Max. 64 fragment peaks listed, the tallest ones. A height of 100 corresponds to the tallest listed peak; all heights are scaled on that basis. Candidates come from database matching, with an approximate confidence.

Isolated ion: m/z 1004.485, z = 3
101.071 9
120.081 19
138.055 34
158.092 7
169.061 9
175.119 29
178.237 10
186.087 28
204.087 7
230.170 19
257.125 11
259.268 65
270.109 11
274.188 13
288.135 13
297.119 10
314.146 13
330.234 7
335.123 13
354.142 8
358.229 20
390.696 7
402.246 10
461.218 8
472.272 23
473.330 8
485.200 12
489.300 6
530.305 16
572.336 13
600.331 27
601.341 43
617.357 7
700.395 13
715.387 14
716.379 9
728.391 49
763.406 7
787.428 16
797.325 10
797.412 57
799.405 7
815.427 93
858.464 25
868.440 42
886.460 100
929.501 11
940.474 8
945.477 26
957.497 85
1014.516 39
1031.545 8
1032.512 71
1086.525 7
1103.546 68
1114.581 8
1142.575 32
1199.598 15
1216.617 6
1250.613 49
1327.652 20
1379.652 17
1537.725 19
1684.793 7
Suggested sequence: (+229.16)-QNQQSAAGQGQFGTEFASETNAQQVR [very high, 99%]
Matched intensity: 80% | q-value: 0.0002 | Source protein: Small, acid-soluble spore protein gamma-type (sspE, P07784)
Annotated peaks: 175.12 = y1 | 274.19 = y2 | 402.25 = y3 | 530.31 = y4 | 601.34 = y5 | 715.39 = y6 | 945.48 = y8 | 1032.51 = y9 | 1103.55 = y10 | 1250.61 = y11 | 1379.65 = y12 | 1537.73 = y14 | 1684.79 = y15 | 358.23 = b1 | 472.27 = b2 | 600.33 = b3 | 728.39 = b4 | 815.43 = b5 | 886.46 = b6 | 957.50 = b7 | 1014.52 = b8 | 1142.58 = b9 | 1199.60 = b10 | 1327.65 = b11 | 158.09 = y1-NH3 | 799.41 = y7-NH3 | 1086.53 = y10-NH3 | 797.41 = b5-H2O | 940.47 = b7-NH3 | 330.23 = a1 | 572.34 = a3 | 700.40 = a4 | 787.43 = a5 | 858.46 = a6 | 929.50 = a7 | 1114.58 = a9 | 186.09 = int. GQ | 257.13 = int. QQ | 314.15 = int. QGQ | 461.22 = int. QGQF | 101.07 = immonium Q | 120.08 = immonium F | 230.17 = cleaved tag

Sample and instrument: In terms of species, the sample is from Bacillus subtilis PY79. Recorded for this sample: strain: PY79; material: mature spores; extract: high pH reversed-phase peptide fraction; fraction: 2. Digest: trypsin. Instrument: Orbitrap Fusion.